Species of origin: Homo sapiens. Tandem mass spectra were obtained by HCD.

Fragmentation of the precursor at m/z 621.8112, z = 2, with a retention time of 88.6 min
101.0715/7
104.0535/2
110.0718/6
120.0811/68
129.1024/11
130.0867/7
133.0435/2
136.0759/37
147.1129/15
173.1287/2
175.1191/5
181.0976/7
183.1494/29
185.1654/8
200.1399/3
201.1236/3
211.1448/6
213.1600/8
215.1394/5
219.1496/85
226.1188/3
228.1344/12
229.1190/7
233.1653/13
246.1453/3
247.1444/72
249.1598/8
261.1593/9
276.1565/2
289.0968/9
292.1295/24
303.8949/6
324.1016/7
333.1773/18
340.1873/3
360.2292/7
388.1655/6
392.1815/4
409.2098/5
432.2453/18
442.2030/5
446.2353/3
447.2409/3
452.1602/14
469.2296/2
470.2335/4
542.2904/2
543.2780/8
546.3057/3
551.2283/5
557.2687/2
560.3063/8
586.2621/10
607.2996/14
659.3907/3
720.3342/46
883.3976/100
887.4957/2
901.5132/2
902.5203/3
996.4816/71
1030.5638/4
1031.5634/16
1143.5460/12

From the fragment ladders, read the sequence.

Precursor at m/z 621.8112 and 2+, hence neutral mass 1241.608 Da.

y series, C-terminal end first, starting from the mass of water plus a proton (19.018):
y1 147.1129: +128.0951 = K
y2 276.1565: +129.0436 = E
y3 333.1773: +57.0208 = G
y4 432.2453: +99.0680 = V
y5 560.3063: +128.0610 = Q
y6 720.3342: +160.0279 = C(+57.02)
y7 883.3976: +163.0634 = Y
y8 996.4816: +113.0840 = L/I
y9 1143.5460: +147.0644 = F
Taking the last y ion from MH+ leaves 99.07 = V

b ions, from the N-terminus, starting at a proton (1.007):
b2 247.1444: +246.1371 = a gap (could be F + V, in either order)
b3 360.2292: +113.0848 = L/I

Calculated mass 1241.611 Da; matched peptide VFIYC(cam)QVGEK. Telling L from I takes more than these masses.

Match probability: 90%
Peaks accounted for:
147.1129	y1 +K
276.1565	y2 +E
333.1773	y3 +G
432.2453	y4 +V
560.3063	y5 +Q
720.3342	y6 +C(cam)
883.3976	y7 +Y
442.2030	y7^2+
996.4816	y8 +I
1143.5460	y9 +F
247.1444	b2 +VF
360.2292	b3 +I
129.1024	y1-18
130.0867	y1-17
542.2904	y5-18
543.2780	y5-17
219.1496	a2
200.1399	internal-QV-28
228.1344	internal-QV
233.1653	internal-FI-28
261.1593	internal-FI
289.0968	internal-C(cam)Q
324.1016	internal-YC(cam)
388.1655	internal-C(cam)QV
452.1602	internal-YC(cam)Q
551.2283	internal-YC(cam)QV
101.0715	Imm-Q
120.0811	Imm-F
133.0435	Imm-C(cam)
136.0759	Imm-Y